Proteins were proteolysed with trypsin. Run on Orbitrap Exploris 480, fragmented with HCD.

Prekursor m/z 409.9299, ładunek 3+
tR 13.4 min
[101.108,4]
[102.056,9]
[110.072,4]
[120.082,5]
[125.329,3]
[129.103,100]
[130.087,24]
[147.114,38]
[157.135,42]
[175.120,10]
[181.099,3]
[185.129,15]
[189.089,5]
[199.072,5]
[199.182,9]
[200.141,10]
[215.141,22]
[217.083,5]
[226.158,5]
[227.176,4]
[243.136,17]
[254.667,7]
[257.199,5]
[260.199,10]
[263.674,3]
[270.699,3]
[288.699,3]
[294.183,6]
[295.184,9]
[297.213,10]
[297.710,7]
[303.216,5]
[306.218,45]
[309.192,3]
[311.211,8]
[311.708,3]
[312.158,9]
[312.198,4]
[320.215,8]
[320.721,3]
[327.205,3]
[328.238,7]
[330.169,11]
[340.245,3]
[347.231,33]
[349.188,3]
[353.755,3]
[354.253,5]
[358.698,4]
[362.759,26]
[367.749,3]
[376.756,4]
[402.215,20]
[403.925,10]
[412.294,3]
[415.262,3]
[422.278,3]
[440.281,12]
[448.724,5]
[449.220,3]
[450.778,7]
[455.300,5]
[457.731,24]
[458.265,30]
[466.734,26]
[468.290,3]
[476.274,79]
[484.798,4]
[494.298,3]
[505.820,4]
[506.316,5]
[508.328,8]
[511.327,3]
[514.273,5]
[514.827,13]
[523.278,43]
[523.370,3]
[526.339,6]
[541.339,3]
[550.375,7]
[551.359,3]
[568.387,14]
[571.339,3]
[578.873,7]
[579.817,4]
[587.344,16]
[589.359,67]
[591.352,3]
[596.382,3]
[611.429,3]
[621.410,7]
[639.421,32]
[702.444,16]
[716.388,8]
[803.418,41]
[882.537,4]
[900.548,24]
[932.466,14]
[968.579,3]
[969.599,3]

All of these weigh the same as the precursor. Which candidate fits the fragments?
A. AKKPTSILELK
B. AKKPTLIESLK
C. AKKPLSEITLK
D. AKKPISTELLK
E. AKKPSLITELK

B, AKKPTLIESLK. Looking at matched b and y ions, we get 14 for A, 21 for B, 11 for C, 11 for D and 11 for E.

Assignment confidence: high
Fragment annotation: immonium K (101.11); immonium E (102.06); y1-H2O (129.10); y1-NH3 (130.09); y1 (147.11); int. ES-CO (189.09); int. ES-H2O (199.07); int. LI-CO (199.18); b2 (200.14); int. TL (215.14); int. ES (217.08); int. KP (226.16); int. LI (227.18); int. IE (243.14); b5-H2O^2+ (254.67); int. KK (257.20); y2 (260.20); b5^2+ (263.67); y5^2+ (295.18); int. KPT-H2O (309.19); b3-NH3 (311.21); int. IES-H2O (312.16); b6^2+ (320.22); int. KPT (327.21); b3 (328.24); int. IES (330.17); y3 (347.23); int. KKP (354.25); b7-H2O^2+ (367.75); b7^2+ (376.76); precursor-H2O^3+ (403.93); y8^2+ (450.78); int. KKPT (455.30); y4-H2O (458.27); y4 (476.27); b9^2+ (484.80); y9-H2O^2+ (505.82); y9-NH3^2+ (506.32); b5-H2O (508.33); y9^2+ (514.83); b5 (526.34); b10^2+ (541.34); y10^2+ (578.87); y5 (589.36); a6 (611.43); b6-H2O (621.41); b6 (639.42); y6 (702.44); y8-H2O (882.54); y8 (900.55); b9 (968.58)